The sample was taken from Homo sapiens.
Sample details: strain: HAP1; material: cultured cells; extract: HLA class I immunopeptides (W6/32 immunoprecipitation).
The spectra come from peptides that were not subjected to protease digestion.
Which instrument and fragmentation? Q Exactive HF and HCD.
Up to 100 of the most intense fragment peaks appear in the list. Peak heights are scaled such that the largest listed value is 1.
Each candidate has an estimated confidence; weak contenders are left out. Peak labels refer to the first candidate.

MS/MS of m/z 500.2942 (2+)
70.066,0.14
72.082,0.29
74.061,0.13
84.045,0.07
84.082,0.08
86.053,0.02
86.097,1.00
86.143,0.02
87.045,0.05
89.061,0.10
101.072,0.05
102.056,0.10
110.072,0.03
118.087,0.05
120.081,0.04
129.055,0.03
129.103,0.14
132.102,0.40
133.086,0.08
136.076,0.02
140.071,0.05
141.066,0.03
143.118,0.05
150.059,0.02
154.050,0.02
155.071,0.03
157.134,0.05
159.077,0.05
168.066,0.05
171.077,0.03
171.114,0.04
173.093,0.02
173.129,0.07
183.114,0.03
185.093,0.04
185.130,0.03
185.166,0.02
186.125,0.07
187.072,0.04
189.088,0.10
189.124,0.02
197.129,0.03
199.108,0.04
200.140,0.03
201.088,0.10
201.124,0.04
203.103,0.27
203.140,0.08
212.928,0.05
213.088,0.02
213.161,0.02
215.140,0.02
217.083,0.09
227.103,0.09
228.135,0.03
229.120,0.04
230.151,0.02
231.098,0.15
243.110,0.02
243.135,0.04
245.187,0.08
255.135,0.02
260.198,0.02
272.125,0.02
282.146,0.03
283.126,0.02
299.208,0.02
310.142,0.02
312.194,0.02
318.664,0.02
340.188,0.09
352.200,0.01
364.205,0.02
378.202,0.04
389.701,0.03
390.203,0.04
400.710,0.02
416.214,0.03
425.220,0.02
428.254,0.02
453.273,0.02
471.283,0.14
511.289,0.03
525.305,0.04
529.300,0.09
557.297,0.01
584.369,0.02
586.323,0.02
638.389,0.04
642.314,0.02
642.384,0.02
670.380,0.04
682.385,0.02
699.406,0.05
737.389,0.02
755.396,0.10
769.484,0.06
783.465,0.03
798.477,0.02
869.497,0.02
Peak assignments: immonium P (70.066) | a1 (74.061) | immonium E-H2O (84.045) | immonium K-NH3 (84.082) | immonium L/I (86.097) | immonium E (102.056) | y1 (132.102) | internal EG-CO (159.077) | internal GK (186.125) | internal EG (187.072) | internal PE-CO (199.108) | a2 (203.103) | b2-H2O (213.088) | internal EL-CO (215.140) | internal PE (227.103) | b2 (231.098) | internal EL (243.135) | y2 (245.187) | internal GKI (299.208) | internal IPE (340.188) | b7++ (378.202) | b4 (416.214) | internal EGKI (428.254) | y4-H2O (453.273) | y4 (471.283) | b5-H2O (511.289) | b5 (529.300) | y5 (584.369) | b7-H2O (737.389) | b7 (755.396) | y7 (769.484)
Assignment: TEGKIPELL, 99%
Mods: none | Explained intensity: 55% | Cleavages seen: 5 of 8 | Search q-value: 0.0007 | Taxon: Homo sapiens | Observed mass: 998.574 Da | Residues the ladder does not order: T1-E2, G3-K4, P6-E7